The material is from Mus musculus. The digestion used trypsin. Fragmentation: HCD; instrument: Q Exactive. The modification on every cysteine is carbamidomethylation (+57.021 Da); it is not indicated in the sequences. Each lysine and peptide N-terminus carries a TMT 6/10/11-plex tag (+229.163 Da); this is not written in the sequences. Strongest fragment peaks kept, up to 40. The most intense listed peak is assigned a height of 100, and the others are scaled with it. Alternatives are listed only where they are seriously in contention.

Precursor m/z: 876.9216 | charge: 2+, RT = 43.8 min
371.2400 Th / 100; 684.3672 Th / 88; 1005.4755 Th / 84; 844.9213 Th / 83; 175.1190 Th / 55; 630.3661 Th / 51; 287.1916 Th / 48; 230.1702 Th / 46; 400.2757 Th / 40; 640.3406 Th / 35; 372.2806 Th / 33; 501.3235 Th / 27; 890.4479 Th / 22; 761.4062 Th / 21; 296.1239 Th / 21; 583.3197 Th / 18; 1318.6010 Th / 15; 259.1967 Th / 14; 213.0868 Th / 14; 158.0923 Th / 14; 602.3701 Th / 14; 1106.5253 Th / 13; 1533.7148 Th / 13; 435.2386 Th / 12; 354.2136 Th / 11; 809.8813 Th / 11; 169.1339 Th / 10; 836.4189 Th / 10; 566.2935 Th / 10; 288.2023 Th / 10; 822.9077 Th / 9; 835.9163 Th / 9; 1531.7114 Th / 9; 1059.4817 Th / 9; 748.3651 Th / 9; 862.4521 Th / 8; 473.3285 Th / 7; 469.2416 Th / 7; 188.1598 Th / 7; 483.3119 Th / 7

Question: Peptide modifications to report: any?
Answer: Yes. Reportable: oxidation on M11.

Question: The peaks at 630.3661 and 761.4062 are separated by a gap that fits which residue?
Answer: Here the gap is 131.0401, a match for methionine (M) with its residue mass of 131.0405.

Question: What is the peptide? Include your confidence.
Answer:
1. GLTEMEDTPDM[Oxidation]LR (confident, 99%)

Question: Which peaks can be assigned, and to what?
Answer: y3-CH4SO (371.2400); y6-CH4SO (684.3672); b7 (1005.4755); parent-CH4SO++ (844.9213); y1 (175.1190); b4 (630.3661); b1 (287.1916); intact tag (230.1702); b2 (400.2757); a2 (372.2806); b3 (501.3235); b6 (890.4479); b5 (761.4062); y5-CH4SO (583.3197); b10 (1318.6010); a1 (259.1967); internal PD (213.0868); y1-NH3 (158.0923); a4 (602.3701); b8 (1106.5253); y3 (435.2386); y2 (288.2023); y9-CH4SO (1059.4817); y6 (748.3651); a6 (862.4521); a3 (473.3285); b3-H2O (483.3119)

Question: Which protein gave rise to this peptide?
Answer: Nebulin (Neb, A0A571BF58), residues 6745 to 6757 (other genes whose proteins hold it: 1).

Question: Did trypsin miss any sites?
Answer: Zero missed sites.

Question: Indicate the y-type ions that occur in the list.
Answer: y1, y2, y3 and y6.

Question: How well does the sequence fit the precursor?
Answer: Theoretical m/z 876.9209; mass error +0.8 ppm.